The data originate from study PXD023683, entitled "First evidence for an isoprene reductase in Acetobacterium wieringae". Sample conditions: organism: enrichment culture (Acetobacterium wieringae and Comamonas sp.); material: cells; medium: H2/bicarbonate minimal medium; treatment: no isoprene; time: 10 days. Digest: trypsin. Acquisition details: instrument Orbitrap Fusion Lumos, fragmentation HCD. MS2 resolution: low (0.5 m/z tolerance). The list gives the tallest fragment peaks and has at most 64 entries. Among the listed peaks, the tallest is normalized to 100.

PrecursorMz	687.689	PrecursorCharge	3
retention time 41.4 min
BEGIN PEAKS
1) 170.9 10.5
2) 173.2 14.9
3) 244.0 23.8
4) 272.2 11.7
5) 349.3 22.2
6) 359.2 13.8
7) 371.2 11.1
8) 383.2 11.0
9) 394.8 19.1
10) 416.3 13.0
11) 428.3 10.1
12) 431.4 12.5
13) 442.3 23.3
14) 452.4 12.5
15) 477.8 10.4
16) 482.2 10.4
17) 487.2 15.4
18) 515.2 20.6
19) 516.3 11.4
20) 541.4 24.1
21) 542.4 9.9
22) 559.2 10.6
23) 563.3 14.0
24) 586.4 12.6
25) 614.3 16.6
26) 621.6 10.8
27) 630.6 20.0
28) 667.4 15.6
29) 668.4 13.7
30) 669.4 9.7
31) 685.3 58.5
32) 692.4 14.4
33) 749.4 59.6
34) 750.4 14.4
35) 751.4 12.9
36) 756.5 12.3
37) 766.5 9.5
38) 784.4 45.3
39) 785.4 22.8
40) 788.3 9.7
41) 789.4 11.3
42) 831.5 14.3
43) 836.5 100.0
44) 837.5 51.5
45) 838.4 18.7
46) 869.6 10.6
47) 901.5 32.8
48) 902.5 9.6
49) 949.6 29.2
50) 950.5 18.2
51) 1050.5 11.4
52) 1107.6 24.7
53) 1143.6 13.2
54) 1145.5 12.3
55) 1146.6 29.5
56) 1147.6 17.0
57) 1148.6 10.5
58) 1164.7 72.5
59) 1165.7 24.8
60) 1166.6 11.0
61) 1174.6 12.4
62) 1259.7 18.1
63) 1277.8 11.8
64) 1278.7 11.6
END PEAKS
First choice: DQDGVVAVIGGTLSGETLAMK
Conf.: high
Backbone bonds with an ion: 16 of 20
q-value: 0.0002
Measured neutral mass: 2060.045 Da
Order not shown by the fragments: D1-Q2, T17-L18, A19-K21
Fragment assignments:
BEGIN PEAKS
1) 170.9 10.5 n/a
2) 173.2 14.9 n/a
3) 244.0 23.8 b2
4) 272.2 11.7 n/a
5) 349.3 22.2 y3
6) 359.2 13.8 b3
7) 371.2 11.1 n/a
8) 383.2 11.0 n/a
9) 394.8 19.1 n/a
10) 416.3 13.0 b4
11) 428.3 10.1 n/a
12) 431.4 12.5 n/a
13) 442.3 23.3 n/a
14) 452.4 12.5 n/a
15) 477.8 10.4 b10(2+)
16) 482.2 10.4 n/a
17) 487.2 15.4 a5
18) 515.2 20.6 b5
19) 516.3 11.4 n/a
20) 541.4 24.1 n/a
21) 542.4 9.9 n/a
22) 559.2 10.6 n/a
23) 563.3 14.0 y5
24) 586.4 12.6 a6
25) 614.3 16.6 b6
26) 621.6 10.8 n/a
27) 630.6 20.0 n/a
28) 667.4 15.6 b7-H2O
29) 668.4 13.7 n/a
30) 669.4 9.7 n/a
31) 685.3 58.5 b7
32) 692.4 14.4 y6
33) 749.4 59.6 y7
34) 750.4 14.4 y7 isotope
35) 751.4 12.9 n/a
36) 756.5 12.3 n/a
37) 766.5 9.5 b8-H2O
38) 784.4 45.3 b8
39) 785.4 22.8 b8 isotope
40) 788.3 9.7 n/a
41) 789.4 11.3 n/a
42) 831.5 14.3 n/a
43) 836.5 100.0 y8
44) 837.5 51.5 y8 isotope
45) 838.4 18.7 n/a
46) 869.6 10.6 n/a
47) 901.5 32.8 n/a
48) 902.5 9.6 n/a
49) 949.6 29.2 y9
50) 950.5 18.2 y9 isotope
51) 1050.5 11.4 y10
52) 1107.6 24.7 y11
53) 1143.6 13.2 n/a
54) 1145.5 12.3 n/a
55) 1146.6 29.5 y12-H2O
56) 1147.6 17.0 y12-H2O isotope
57) 1148.6 10.5 n/a
58) 1164.7 72.5 y12
59) 1165.7 24.8 y12 isotope
60) 1166.6 11.0 n/a
61) 1174.6 12.4 n/a
62) 1259.7 18.1 y13-H2O
63) 1277.8 11.8 y13
64) 1278.7 11.6 y13 isotope
END PEAKS